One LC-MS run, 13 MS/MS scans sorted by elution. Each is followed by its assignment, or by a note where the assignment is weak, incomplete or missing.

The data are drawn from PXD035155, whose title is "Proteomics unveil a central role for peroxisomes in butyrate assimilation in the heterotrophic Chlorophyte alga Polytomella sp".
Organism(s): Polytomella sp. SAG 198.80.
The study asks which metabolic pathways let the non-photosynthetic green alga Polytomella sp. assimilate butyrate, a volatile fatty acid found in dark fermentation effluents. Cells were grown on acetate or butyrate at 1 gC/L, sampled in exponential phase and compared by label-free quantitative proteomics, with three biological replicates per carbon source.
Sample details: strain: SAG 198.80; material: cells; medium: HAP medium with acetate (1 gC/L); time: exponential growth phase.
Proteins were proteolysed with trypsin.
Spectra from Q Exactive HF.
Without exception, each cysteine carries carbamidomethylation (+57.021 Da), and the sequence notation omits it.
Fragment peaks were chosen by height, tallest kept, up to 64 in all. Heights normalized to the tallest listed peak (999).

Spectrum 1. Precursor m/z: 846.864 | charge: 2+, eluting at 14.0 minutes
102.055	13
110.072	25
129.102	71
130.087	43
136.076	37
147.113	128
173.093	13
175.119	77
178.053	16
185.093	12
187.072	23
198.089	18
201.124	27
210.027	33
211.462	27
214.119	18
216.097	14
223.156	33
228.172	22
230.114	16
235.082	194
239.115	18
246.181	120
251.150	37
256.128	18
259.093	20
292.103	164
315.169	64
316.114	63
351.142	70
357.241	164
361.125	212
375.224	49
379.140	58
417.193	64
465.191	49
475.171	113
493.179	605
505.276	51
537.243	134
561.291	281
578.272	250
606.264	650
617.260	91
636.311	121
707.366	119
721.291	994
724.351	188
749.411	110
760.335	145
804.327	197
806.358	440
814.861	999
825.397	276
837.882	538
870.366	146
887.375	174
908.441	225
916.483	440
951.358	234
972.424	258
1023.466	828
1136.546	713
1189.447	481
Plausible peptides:
#1 HN(-17.03)GSNLDM(+15.99)TYGEEVK	70%
Neutral mass: 1691.713 Da
Marked peaks: 102.055 (E immonium); 110.072 (H immonium); 129.102 (y1-H2O); 130.087 (y1-NH3); 136.076 (Y immonium); 147.113 (y1); 187.072 (internal GE); 228.172 (y2-H2O); 235.082 (b2); 246.181 (y2); 259.093 (internal EE); 292.103 (b3); 315.169 (internal SNL); 316.114 (internal GEE); 351.142 (a4); 361.125 (b4-H2O); 375.224 (y3); 379.140 (b4); 475.171 (b5-H2O); 493.179 (b5); 561.291 (y5); 578.272 (a6); 606.264 (b6); 721.291 (b7); 724.351 (y6); 804.327 (b8-CH4SO); 814.861 (parent-CH4SO++); 825.397 (y7); 908.441 (y8-CH4SO); 951.358 (b9-H2O); 1023.466 (y9-CH4SO); 1136.546 (y10-CH4SO)

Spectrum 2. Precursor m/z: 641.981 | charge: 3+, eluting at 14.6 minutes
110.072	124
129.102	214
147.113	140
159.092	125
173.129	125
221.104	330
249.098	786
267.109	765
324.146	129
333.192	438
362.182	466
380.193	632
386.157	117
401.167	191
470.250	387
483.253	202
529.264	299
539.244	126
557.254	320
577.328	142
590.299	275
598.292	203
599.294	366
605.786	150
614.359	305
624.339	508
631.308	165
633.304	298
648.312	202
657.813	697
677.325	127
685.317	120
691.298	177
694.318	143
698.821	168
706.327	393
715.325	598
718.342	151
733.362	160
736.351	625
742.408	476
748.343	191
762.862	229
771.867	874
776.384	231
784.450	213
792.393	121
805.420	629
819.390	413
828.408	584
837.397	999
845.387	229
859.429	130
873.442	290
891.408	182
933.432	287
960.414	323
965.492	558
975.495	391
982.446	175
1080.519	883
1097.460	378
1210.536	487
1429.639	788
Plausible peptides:
#1 EHLIDSFDKTHEHWK picked at isotope +2	99%
Calculated monoisotopic mass: 1920.9119 Da
Matched intensity: 61%
Bonds covered: 13 of 14
Source protein: Alpha-1,4 glucan phosphorylase (PPAR00522_LOCUS10682, A0A7S0V133)
Neutral mass: 1922.921 Da (M+2 peak)
Marked peaks: 110.072 (H immonium); 129.102 (y1-H2O); 147.113 (y1); 159.092 (W immonium); 249.098 (b2-H2O); 267.109 (b2); 324.146 (internal HW); 333.192 (y2); 362.182 (b3-H2O); 380.193 (b3); 470.250 (y3); 483.253 (y7++); 590.299 (b5-H2O); 598.292 (y14+++); 599.294 (y4); 605.786 (y9-NH3++); 657.813 (y10++); 677.325 (b6-H2O); 706.327 (y11-H2O++); 715.325 (y11++); 718.342 (y5-H2O); 736.351 (y5); 762.862 (y12-H2O++); 771.867 (y12++); 819.390 (y6-H2O); 828.408 (y13++); 837.397 (y6); 965.492 (y7); 1080.519 (y8); 1429.639 (y11)

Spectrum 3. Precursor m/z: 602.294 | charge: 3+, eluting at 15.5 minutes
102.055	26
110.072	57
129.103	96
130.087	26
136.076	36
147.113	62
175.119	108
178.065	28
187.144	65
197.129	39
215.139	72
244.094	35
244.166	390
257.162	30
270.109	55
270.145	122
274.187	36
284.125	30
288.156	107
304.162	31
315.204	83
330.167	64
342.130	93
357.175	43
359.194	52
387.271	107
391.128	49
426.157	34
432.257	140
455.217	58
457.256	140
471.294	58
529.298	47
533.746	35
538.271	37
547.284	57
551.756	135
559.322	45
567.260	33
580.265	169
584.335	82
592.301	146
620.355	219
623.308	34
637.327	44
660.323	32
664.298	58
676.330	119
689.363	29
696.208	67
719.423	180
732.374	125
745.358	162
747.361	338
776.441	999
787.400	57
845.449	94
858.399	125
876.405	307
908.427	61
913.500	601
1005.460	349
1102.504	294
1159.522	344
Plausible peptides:
#1 ASEIELGPEEAEDERK picked at isotope +3	99%
Calculated monoisotopic mass: 1800.8378 Da
Matched intensity: 31%
Bonds covered: 8 of 15
Source protein: PB1 domain-containing protein (PPAR00522_LOCUS13407, A0A7S0V5M7)
Neutral mass: 1803.860 Da (M+3 peak)
Marked peaks: 102.055 (E immonium); 129.103 (y1-H2O); 130.087 (y1-NH3); 147.113 (y1); 270.109 (b3-H2O); 284.125 (internal GPE); 330.167 (internal SEI); 432.257 (y3); 547.284 (y4); 551.756 (y9++); 580.265 (y10++); 676.330 (y5); 747.361 (y6); 858.399 (y7-H2O); 876.405 (y7); 1102.504 (y9); 1159.522 (y10)

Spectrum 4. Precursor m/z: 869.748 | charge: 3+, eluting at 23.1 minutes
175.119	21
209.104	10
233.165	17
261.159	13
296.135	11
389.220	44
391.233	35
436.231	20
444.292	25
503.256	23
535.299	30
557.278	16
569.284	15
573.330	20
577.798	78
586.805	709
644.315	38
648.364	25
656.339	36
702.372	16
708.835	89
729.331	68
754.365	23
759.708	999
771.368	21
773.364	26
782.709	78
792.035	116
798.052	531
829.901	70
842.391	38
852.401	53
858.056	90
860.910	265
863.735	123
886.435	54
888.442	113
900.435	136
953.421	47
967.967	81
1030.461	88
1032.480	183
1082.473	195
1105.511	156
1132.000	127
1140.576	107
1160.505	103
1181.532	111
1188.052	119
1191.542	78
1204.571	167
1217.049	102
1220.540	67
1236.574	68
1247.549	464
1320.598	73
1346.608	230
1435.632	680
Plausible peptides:
#1 SQN(+0.98)GREYLLEEDQRGEEEVVAR	90%
Calculated monoisotopic mass: 2606.2209 Da
Matched intensity: 57%
Bonds covered: 16 of 21
Source protein: H(+)-exporting diphosphatase (PPAR00522_LOCUS9440, A0A6U0VPJ2)
Neutral mass: 2606.222 Da
Marked peaks: 175.119 (y1); 444.292 (y4); 573.330 (y5); 577.798 (y10-H2O++); 586.805 (y10++); 644.315 (y11++); 702.372 (y6); 708.835 (y12++); 759.708 (y19+++); 773.364 (y13++); 829.901 (y14++); 863.735 (parent-H2O+++); 886.435 (y15++); 888.442 (y8); 953.421 (b16++); 967.967 (y16++); 1032.480 (y17++); 1082.473 (b18++); 1132.000 (b19++); 1181.532 (b20++); 1188.052 (y20-NH3++); 1191.542 (b10); 1217.049 (b21++); 1320.598 (b11); 1435.632 (b12)

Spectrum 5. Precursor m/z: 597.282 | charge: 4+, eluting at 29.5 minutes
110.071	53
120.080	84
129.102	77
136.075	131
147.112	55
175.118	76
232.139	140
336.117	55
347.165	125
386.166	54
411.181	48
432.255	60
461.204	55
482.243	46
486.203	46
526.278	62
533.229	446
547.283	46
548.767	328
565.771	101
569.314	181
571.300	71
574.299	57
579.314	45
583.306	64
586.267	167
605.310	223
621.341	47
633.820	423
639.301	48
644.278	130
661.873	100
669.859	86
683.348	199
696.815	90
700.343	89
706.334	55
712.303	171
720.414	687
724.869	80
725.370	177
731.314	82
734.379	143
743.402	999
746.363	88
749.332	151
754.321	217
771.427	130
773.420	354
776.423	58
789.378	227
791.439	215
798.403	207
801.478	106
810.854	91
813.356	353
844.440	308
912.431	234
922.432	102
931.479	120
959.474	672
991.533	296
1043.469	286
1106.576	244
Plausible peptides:
#1 RQWDYPLHLGVTEAGEGEDGR picked at isotope +1	99%
Calculated monoisotopic mass: 2384.1145 Da
Matched intensity: 34%
Bonds covered: 12 of 20
Source protein: 4-hydroxy-3-methylbut-2-en-1-yl diphosphate synthase (ferredoxin), chloroplastic (PPAR00522_LOCUS323, A0A7S0ULX5)
Neutral mass: 2385.099 Da (M+1 peak)
Marked peaks: 110.071 (H immonium); 136.075 (Y immonium); 175.118 (y1); 232.139 (y2); 347.165 (y3); 533.229 (y5); 548.767 (b8++); 586.267 (b4); 605.310 (b9++); 633.820 (b10++); 683.348 (b11++); 724.869 (b12-H2O++); 725.370 (b12-NH3++); 749.332 (b5); 798.403 (b13++); 931.479 (a7); 959.474 (b7)

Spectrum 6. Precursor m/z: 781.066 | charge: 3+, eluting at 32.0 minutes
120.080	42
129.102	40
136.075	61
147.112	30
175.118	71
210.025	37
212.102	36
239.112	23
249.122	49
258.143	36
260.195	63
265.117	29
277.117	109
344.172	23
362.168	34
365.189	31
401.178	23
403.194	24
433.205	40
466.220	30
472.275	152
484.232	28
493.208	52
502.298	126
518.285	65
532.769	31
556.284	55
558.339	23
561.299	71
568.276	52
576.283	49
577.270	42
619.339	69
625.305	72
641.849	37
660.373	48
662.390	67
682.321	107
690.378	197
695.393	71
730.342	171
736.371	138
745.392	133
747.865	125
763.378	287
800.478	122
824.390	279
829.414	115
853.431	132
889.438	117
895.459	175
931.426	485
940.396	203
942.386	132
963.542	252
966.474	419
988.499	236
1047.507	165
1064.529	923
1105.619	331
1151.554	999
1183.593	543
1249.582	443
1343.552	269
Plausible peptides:
#1 SGIMSADKVVTVSPNYATEITR picked at isotope +2	90%
Calculated monoisotopic mass: 2338.1839 Da
Matched intensity: 33%
Bonds covered: 10 of 21
Source protein: Starch synthase, chloroplastic/amyloplastic (PPAR00522_LOCUS4721, A0A7S0USV1)
Neutral mass: 2340.176 Da (M+2 peak)
Marked peaks: 136.075 (Y immonium); 175.118 (y1); 258.143 (b3); 518.285 (y4); 532.769 (y9++); 576.283 (y10++); 619.339 (y5); 690.378 (y6); 853.431 (y7); 889.438 (b9); 988.499 (b10); 1047.507 (y9-NH3); 1064.529 (y9); 1151.554 (y10)

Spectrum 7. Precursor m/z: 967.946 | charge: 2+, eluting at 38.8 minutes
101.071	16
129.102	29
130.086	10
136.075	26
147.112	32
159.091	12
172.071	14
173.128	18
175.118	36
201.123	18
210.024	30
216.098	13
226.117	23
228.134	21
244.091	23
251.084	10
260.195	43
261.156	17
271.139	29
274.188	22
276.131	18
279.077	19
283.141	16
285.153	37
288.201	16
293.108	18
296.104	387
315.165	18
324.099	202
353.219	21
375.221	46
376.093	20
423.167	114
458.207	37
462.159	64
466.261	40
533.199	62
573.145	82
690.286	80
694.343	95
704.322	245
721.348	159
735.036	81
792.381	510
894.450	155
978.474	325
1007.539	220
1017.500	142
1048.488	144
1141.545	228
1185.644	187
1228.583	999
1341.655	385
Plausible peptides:
#1 CYVGNLSYSVAW(+31.99)QDLK	90%
Calculated monoisotopic mass: 1933.8880 Da
Matched intensity: 74%
Bonds covered: 11 of 15
Source protein: RRM domain-containing protein (PPAR00522_LOCUS3053, A0A7S0YB34)
Neutral mass: 1933.877 Da
Marked peaks: 101.071 (Q immonium); 129.102 (y1-H2O); 130.086 (y1-NH3); 136.075 (Y immonium); 147.112 (y1); 159.091 (W immonium); 172.071 (internal GN); 173.128 (internal LS-CO); 201.123 (internal LS); 216.098 (internal QD-CO); 228.134 (internal NL); 244.091 (internal QD); 260.195 (y2); 271.139 (internal VGN); 285.153 (internal GNL); 296.104 (a2); 315.165 (internal NLS); 324.099 (b2); 375.221 (y3); 423.167 (b3); 462.159 (internal W(+31.99)QD); 533.199 (internal AW(+31.99)QD); 690.286 (b6-NH3); 704.322 (y5-NH3); 721.348 (y5); 792.381 (y6); 978.474 (y8); 1141.545 (y9); 1228.583 (y10); 1341.655 (y11)

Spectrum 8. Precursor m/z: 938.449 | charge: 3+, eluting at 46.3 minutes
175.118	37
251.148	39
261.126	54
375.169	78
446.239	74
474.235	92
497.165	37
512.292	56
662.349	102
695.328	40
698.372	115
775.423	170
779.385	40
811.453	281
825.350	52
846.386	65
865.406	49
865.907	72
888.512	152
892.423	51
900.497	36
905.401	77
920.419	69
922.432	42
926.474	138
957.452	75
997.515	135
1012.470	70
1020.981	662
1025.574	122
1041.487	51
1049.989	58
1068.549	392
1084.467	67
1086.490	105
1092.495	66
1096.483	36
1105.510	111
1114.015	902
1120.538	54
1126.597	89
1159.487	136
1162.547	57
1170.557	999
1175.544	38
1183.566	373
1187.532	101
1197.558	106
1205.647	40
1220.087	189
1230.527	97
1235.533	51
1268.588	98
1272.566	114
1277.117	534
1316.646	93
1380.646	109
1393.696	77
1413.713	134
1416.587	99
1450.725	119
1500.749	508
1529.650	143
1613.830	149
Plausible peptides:
#1 IHEDSIQDMQISTDATHLITASLDR picked at isotope +3	45%
#2 IHEDSIQDMQ(+0.98)ISTDATHLITASLDR picked at isotope +2	25%
#3 IHEDSIQ(+0.98)DMQISTDATHLITASLDR picked at isotope +2	20%
Source protein: Eukaryotic translation initiation factor 3 subunit I (PPAR00522_LOCUS12993, A0A7S0V0Y0)
Neutral mass: 2812.325 Da (M+3 peak)
Marked peaks, taking the likeliest candidate: 175.118 (y1); 251.148 (b2); 662.349 (y6); 695.328 (b6); 698.372 (y13-H2O++); 775.423 (y7); 888.512 (y8); 920.419 (b8-H2O); 1025.574 (y9); 1049.989 (y19-NH3++); 1126.597 (y10); 1413.713 (y13); 1500.749 (y14); 1613.830 (y15)

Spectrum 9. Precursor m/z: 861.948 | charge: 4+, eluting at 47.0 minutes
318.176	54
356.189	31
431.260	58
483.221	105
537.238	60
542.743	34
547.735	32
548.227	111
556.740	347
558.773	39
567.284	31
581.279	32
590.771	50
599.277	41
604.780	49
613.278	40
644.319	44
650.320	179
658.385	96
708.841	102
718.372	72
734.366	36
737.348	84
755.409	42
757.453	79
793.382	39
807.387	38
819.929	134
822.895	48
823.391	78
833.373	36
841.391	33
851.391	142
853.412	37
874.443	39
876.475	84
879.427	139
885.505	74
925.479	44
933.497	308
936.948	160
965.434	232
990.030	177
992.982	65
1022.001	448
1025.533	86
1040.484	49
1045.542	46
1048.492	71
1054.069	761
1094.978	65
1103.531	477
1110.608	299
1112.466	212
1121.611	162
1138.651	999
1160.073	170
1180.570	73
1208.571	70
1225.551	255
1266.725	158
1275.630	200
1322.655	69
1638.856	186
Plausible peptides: unidentified
Neutral mass: 3443.763 Da

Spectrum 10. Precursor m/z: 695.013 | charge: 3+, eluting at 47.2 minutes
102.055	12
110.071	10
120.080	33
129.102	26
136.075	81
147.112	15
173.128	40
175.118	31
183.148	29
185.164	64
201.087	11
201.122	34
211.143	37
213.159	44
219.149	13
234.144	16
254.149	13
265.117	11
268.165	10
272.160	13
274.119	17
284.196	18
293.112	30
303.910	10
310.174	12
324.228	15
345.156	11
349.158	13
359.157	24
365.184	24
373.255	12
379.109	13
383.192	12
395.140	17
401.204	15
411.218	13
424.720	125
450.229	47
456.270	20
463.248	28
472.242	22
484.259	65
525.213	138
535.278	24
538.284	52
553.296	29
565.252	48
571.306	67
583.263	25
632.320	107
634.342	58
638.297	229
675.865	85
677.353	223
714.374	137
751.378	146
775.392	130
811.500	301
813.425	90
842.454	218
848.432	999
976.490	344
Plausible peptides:
#1 VLAATDLEYEGAPLLCMSK picked at isotope +2	99%
Calculated monoisotopic mass: 2080.0221 Da
Matched intensity: 60%
Bonds covered: 12 of 18
Source protein: HTH La-type RNA-binding domain-containing protein (PPAR00522_LOCUS3553, A0A7S0YBD1)
Neutral mass: 2082.017 Da (M+2 peak)
Marked peaks: 102.055 (E immonium); 129.102 (y1-H2O); 136.075 (Y immonium); 147.112 (y1); 183.148 (internal PL-CO); 185.164 (a2); 211.143 (internal PL); 213.159 (b2); 234.144 (y2); 265.117 (internal EY-CO); 274.119 (internal LC); 284.196 (b3); 293.112 (internal EY); 324.228 (internal PLL); 359.157 (internal AATD); 365.184 (y3); 379.109 (internal CMS); 401.204 (internal ATDL); 424.720 (y7++); 484.259 (internal PLLC); 525.213 (y4); 553.296 (b6-H2O); 571.306 (b6); 638.297 (y5); 751.378 (y6); 813.425 (b8); 848.432 (y7); 976.490 (b9)

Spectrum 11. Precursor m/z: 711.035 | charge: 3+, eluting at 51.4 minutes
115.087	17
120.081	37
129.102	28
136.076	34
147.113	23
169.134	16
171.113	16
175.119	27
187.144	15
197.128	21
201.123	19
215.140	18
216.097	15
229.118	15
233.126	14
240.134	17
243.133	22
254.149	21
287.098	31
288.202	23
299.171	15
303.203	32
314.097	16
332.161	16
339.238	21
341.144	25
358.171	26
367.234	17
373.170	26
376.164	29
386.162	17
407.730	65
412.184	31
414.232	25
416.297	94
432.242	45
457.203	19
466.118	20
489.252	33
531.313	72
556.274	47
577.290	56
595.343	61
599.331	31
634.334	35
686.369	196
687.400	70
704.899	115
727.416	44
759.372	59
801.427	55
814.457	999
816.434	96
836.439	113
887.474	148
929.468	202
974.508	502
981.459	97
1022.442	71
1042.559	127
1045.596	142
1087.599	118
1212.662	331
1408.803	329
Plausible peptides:
#1 GDNVAVISGDLISAEGVVEGVK picked at isotope +3	99%
Calculated monoisotopic mass: 2127.1059 Da
Matched intensity: 26%
Bonds covered: 13 of 21
Source protein: KOW domain-containing protein (PPAR00522_LOCUS4964, A0A7S0UT54)
Neutral mass: 2130.083 Da (M+3 peak)
Marked peaks: 129.102 (y1-H2O); 147.113 (y1); 287.098 (b3); 303.203 (y3); 358.171 (a4); 373.170 (internal ISGD); 386.162 (b4); 414.232 (y4-H2O); 432.242 (y4); 457.203 (b5); 531.313 (y5); 556.274 (b6); 687.400 (y7); 816.434 (y8); 887.474 (y9); 974.508 (y10); 1087.599 (y11)

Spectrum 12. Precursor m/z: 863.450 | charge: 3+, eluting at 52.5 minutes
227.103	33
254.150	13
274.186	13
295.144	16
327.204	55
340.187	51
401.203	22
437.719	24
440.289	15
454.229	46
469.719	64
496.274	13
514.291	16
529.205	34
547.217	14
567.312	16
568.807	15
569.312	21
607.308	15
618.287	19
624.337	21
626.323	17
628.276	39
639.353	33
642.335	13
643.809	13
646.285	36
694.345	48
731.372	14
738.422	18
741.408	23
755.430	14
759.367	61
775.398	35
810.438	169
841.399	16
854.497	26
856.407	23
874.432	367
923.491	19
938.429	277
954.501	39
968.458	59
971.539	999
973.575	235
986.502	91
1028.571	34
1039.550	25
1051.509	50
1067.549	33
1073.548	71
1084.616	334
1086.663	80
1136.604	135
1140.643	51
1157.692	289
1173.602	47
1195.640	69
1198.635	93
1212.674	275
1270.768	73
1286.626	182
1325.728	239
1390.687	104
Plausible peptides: unidentified
Neutral mass: 2587.328 Da

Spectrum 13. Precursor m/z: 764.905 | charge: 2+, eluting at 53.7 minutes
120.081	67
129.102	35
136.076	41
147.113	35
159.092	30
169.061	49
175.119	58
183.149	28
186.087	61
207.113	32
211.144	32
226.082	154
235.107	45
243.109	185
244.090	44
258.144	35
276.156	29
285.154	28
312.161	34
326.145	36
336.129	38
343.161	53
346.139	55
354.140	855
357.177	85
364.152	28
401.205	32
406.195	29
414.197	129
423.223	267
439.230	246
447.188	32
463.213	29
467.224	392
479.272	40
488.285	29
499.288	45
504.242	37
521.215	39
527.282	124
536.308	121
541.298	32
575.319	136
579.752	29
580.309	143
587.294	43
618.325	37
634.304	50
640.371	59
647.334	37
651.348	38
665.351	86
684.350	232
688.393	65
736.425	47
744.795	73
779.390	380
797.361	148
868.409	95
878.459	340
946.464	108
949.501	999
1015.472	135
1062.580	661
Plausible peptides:
#1 ANGQ(-17.03)ILAVNEIFEK	65%
#2 AN(-17.03)GQILAVNEIFEK	5%
Neutral mass: 1527.795 Da
Marked peaks, taking the likeliest candidate: 120.081 (F immonium); 129.102 (y1-H2O); 147.113 (y1); 169.061 (b2-NH3); 186.087 (b2); 226.082 (b3-NH3); 243.109 (b3); 258.144 (y2-H2O); 276.156 (y2); 285.154 (internal AVN); 326.145 (a4); 336.129 (b4-H2O); 343.161 (internal VNE); 354.140 (b4); 357.177 (internal NEI); 406.195 (y3-NH3); 414.197 (internal AVNE); 423.223 (y3); 439.230 (a5); 467.224 (b5); 504.242 (internal NEIF); 536.308 (y4); 580.309 (b6); 647.334 (y5-H2O); 651.348 (b7); 665.351 (y5); 779.390 (y6); 878.459 (y7); 949.501 (y8); 1062.580 (y9)